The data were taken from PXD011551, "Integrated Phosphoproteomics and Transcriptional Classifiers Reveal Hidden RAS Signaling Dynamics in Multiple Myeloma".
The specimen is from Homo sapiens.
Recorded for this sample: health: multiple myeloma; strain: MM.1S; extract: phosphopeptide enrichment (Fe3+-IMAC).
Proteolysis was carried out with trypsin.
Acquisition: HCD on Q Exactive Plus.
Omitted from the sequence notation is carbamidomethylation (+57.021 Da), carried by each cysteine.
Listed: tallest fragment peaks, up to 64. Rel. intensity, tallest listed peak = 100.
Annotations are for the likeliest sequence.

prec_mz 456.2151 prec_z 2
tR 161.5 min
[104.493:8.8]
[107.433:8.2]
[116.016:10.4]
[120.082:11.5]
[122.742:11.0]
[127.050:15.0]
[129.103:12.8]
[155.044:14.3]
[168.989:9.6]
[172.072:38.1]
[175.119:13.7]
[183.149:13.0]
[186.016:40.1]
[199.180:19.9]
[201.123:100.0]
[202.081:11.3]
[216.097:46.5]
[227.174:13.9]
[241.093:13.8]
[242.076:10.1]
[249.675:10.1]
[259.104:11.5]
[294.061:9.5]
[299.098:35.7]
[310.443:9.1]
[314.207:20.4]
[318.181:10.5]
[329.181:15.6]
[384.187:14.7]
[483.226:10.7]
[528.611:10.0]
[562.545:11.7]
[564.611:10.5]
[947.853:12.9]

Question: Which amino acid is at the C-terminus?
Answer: Serine, i.e. S.

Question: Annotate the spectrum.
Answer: y1 +S(+79.97) = 186.02, y2 +L = 299.10, b2 +GN = 172.07, b3 +S = 259.10, y2-H3PO4 = 201.12, y3-H3PO4 = 314.21, b2-NH3 = 155.04, b3-H2O = 241.09, b3-NH3 = 242.08, b5-NH3 = 483.23, LL-CO internal = 199.18, NS internal = 202.08, SQ internal = 216.10, LL internal = 227.17, SQL internal = 329.18

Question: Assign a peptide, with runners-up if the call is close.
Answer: GNSQLLLS(+79.97) (near certain)